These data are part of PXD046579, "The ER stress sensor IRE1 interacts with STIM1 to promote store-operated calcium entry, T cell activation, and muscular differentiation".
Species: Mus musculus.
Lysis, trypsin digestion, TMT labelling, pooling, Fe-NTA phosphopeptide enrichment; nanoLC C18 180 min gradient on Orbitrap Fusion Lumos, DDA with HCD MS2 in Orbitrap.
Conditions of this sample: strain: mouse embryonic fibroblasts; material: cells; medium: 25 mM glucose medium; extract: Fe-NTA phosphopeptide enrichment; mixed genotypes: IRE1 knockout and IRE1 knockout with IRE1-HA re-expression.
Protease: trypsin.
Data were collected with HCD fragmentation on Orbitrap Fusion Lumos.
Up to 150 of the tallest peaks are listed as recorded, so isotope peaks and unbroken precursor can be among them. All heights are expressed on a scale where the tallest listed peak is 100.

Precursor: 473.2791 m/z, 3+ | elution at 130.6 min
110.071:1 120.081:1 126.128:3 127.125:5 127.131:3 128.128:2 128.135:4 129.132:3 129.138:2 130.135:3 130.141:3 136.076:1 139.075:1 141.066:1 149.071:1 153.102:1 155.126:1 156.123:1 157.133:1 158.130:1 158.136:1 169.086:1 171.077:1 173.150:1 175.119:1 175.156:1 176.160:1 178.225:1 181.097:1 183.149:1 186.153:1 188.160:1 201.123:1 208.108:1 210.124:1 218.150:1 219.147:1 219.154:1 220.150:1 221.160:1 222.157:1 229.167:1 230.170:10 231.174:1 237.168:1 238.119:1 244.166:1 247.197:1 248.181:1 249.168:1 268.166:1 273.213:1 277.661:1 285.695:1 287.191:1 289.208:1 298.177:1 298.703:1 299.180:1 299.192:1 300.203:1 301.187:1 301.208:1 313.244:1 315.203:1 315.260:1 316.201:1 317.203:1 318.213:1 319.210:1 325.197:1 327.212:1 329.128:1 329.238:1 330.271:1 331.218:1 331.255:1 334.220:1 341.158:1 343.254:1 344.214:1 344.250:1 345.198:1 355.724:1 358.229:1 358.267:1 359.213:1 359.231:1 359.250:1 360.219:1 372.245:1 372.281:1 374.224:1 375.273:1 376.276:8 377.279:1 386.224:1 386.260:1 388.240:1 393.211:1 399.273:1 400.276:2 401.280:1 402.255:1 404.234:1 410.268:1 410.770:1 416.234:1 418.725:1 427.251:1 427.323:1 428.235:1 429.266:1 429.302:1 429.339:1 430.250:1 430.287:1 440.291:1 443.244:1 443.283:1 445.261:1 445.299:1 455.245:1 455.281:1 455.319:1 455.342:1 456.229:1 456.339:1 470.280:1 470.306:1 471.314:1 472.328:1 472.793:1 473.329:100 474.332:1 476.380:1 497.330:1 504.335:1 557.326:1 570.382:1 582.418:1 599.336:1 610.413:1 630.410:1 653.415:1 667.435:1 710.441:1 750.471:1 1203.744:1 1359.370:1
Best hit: [TMT6plex]-AVPIGT[Phospho]PPK[TMT6plex], 0.99
Formula: C57[13C]8H111N12[15N]2O18P
Monoisotopic mass: 1416.8147 Da
Precursor error: +0.5 ppm
Explained intensity: 32%
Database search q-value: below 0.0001
Protein match: Protein PAT1 homolog 1 (Patl1, Q3TC46)
Location: 189-197
Taxon: Mus musculus
Measured neutral mass: 1416.815 Da
Peak identities:
m/z 376.28: y1
m/z 237.17: y2^2
m/z 570.38: y3
m/z 285.70: y3^2
m/z 301.21: b1
m/z 400.28: b2
m/z 497.33: b3
m/z 610.41: b4
m/z 667.44: b5
m/z 358.27: y1-18
m/z 359.25: y1-17
m/z 455.32: y2-18
m/z 653.42: y4-98
m/z 327.21: y4-98^2
m/z 710.44: y5-98
m/z 355.72: y5-98^2
m/z 750.47: b6-98
m/z 273.21: a1
m/z 372.28: a2
m/z 582.42: a4
m/z 268.17: internal PIG
m/z 230.17: intact tag
m/z 126.13: tag reporter
m/z 127.13: tag reporter
m/z 127.13: tag reporter
m/z 128.13: tag reporter
m/z 128.14: tag reporter
m/z 129.13: tag reporter
m/z 129.14: tag reporter
m/z 130.14: tag reporter
m/z 130.14: tag reporter
m/z 231.17: intact tag 13C
m/z 377.28: y1 13C
m/z 401.28: b2 13C